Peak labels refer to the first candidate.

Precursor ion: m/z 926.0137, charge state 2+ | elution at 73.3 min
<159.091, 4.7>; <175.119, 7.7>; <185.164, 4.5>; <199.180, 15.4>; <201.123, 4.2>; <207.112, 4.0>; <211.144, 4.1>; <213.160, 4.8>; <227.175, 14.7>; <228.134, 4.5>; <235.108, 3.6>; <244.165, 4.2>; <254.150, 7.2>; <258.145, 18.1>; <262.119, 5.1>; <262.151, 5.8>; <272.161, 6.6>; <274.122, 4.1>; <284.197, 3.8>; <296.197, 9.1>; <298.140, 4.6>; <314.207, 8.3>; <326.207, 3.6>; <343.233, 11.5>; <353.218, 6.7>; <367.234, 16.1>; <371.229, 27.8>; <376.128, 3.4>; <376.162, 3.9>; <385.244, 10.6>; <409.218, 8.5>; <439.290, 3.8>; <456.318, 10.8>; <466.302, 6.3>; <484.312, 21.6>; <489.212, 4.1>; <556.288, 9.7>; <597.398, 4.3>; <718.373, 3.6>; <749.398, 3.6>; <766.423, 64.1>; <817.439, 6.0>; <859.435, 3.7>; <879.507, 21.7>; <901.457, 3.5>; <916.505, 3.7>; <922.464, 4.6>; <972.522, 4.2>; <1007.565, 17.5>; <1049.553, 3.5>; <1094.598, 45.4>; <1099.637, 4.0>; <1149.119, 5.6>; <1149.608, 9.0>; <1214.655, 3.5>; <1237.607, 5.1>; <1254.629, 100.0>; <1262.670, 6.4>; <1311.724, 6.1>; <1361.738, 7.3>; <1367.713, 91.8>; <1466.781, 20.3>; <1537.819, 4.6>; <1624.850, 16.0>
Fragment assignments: 175.119 = y_1, 185.164 = int. VI-CO, 199.180 = a_2, 201.123 = int. LS, 207.112 = int. FS-CO, 211.144 = int. LP, 213.160 = int. VI, 227.175 = b_2, 235.108 = int. FS, 254.150 = int. LSA-H2O, 258.145 = int. SAV, 262.151 = y_2, 272.161 = int. LSA, 274.122 = int. IC[Carbamidomethyl], 284.197 = int. AVI, 296.197 = b_3-H2O, 314.207 = b_3, 367.234 = b_4-H2O, 371.229 = int. LSAV, 376.128 = int. C[Carbamidomethyl]SQ, 385.244 = b_4, 409.218 = y_3, 456.318 = a_5, 466.302 = b_5-H2O, 484.312 = b_5, 489.212 = int. IC[Carbamidomethyl]SQ, 556.288 = y_4, 597.398 = b_6, 749.398 = y_6-NH3, 766.423 = y_6, 879.507 = y_7, 972.522 = b_9, 1007.565 = y_8, 1094.598 = y_9, 1237.607 = y_10-NH3, 1254.629 = y_10, 1367.713 = y_11, 1466.781 = y_12, 1537.819 = y_13, 1624.850 = y_14
Match: ILSAVIC[Carbamidomethyl]SQLPLFFSR
Probability correct: 0.99
Modifications: carbamidomethylation on C7; Calculated mass: 1850.0124 Da; Bond coverage: 13 of 15; Protein match: Nuclear pore complex protein Nup133 (Nup133, Q9VCW3); Location: 469-484; Protein's organism: Drosophila melanogaster

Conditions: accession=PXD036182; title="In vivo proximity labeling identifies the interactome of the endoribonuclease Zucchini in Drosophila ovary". Derived from Drosophila melanogaster. Cleavage enzyme: trypsin. The spectra come from Orbitrap Eclipse, and fragmentation was by HCD.